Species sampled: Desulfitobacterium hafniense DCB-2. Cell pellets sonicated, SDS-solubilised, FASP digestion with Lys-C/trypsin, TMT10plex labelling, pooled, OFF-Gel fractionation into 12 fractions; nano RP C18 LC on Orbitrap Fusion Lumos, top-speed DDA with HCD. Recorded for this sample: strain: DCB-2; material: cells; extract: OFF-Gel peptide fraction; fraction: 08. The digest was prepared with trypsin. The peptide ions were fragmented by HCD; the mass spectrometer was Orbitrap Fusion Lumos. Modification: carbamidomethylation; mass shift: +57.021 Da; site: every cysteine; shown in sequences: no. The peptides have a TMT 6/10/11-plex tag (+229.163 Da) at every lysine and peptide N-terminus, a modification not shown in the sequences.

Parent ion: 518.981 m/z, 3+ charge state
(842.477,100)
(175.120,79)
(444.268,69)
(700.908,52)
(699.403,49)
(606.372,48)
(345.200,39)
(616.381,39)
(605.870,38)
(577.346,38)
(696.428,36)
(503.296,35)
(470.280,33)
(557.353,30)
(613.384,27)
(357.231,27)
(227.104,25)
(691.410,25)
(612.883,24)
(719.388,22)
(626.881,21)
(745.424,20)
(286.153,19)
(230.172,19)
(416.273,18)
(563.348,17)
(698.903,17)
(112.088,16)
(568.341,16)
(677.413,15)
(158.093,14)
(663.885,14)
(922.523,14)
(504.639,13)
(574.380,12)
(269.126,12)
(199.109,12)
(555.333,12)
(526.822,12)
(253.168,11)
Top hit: DVIRPEITVQR (0.99)
Matched intensity: 72% | Bonds covered: 10 of 10 | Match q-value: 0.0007 | Species: Desulfitobacterium hafniense | Measured neutral mass: 1553.921 Da
Annotated peaks: R-NH3 immonium (112.088); y1-NH3 (158.093); y1 (175.120); int. PE-CO (199.109); int. PE (227.104); cleaved tag (230.172); y2-NH3 (286.153); b1 (345.200); b4^2+ (357.231); a2 (416.273); b2 (444.268); b6^2+ (470.280); y4 (503.296); b7^2+ (526.822); b3 (557.353); b8-H2O^2+ (568.341); b8^2+ (577.346); y10^2+ (605.870); y10^2+ isotope (606.372); y5 (616.381); b9^2+ (626.881); b4-NH3 (696.428); y6 (745.424); y7 (842.477); b6-NH3 (922.523)